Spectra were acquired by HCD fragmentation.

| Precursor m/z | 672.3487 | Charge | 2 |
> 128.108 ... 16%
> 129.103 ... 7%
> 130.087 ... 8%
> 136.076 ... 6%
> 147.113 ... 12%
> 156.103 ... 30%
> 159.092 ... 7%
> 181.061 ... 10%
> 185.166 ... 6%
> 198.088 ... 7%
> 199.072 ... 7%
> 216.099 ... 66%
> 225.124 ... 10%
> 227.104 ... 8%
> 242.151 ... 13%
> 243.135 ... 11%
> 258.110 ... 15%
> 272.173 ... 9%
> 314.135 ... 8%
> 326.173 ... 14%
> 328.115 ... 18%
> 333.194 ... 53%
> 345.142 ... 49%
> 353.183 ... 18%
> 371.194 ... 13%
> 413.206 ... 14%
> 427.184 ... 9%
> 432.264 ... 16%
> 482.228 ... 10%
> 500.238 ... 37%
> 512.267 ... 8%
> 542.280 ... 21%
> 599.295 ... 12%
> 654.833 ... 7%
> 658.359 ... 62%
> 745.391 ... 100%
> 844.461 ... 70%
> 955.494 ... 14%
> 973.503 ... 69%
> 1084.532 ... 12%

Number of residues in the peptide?
The peptide has 11 residues.

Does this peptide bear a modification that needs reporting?
Yes, namely acetylation on the N-terminus.

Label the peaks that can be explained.
147.113 -> y1, 333.194 -> y2, 432.264 -> y3, 658.359 -> y5, 745.391 -> y6, 844.461 -> y7, 973.503 -> y8, 156.103 -> b1, 243.135 -> b2, 371.194 -> b3, 500.238 -> b4, 129.103 -> y1-H2O, 130.087 -> y1-NH3, 955.494 -> y8-H2O, 1084.532 -> y9-NH3, 542.280 -> y9-H2O(2+), 225.124 -> b2-H2O, 353.183 -> b3-H2O, 482.228 -> b4-H2O, 128.108 -> a1, 198.088 -> int(SQ-H2O), 216.099 -> int(SQ), 227.104 -> int(PE), 258.110 -> int(QE), 314.135 -> int(SPE), 326.173 -> int(PEV), 345.142 -> int(SQE), 413.206 -> int(EVSP), 159.092 -> Imm-W

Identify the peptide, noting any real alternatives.
* (+42.01)-LSQEVSPEVWK | 99%